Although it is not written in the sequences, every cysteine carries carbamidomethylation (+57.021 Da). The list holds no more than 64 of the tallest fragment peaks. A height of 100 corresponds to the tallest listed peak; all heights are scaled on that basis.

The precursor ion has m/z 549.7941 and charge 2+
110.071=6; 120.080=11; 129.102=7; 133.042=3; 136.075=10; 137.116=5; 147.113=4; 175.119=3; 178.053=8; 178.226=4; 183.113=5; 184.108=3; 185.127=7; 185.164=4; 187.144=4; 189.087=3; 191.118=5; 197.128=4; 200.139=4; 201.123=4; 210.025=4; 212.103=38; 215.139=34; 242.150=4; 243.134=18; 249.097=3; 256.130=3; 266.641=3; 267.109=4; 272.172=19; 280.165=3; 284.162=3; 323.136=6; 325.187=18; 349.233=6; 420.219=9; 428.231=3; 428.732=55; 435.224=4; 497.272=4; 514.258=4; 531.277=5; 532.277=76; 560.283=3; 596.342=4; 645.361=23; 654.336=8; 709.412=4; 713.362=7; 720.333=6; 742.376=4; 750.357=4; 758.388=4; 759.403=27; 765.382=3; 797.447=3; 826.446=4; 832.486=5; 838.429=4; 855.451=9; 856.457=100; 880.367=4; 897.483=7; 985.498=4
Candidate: IEPNLPSYR(+10.01) - very high
Modified residues: a heavy SILAC label on R9
Elemental formula: C43[13C]6H77N9[15N]4O15
Explained intensity: 65%
Source protein: Dipeptidyl peptidase 4 (DPP4, P27487)
Position in protein: 176-184
Protein's organism: Homo sapiens
Observed mass: 1097.574 Da
Assignments: 856.457 y7 | 532.277 y4 | 428.732 y7^2 | 212.103 int. PN | 215.139 a2 | 759.403 y6 | 645.361 y5 | 243.134 b2 | 325.187 int. PNL | 136.075 Imm-Y | 420.219 y7-NH3^2 | 185.127 y1 | 435.224 y3 | 742.376 y6-NH3 | 985.498 y8 | 266.641 y4^2 | 184.108 int. PN-CO

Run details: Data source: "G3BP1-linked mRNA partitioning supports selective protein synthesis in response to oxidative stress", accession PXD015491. Organism: Homo sapiens. Recorded for this sample: strain: PC-3; material: cells; extract: streptavidin pull-down of APEX-biotinylated proteins; silac mix: light empty-vector APEX control and heavy APEX-G3BP1. The digest was prepared with trypsin. Tandem mass spectra were obtained on Orbitrap Fusion Lumos by means of HCD fragmentation.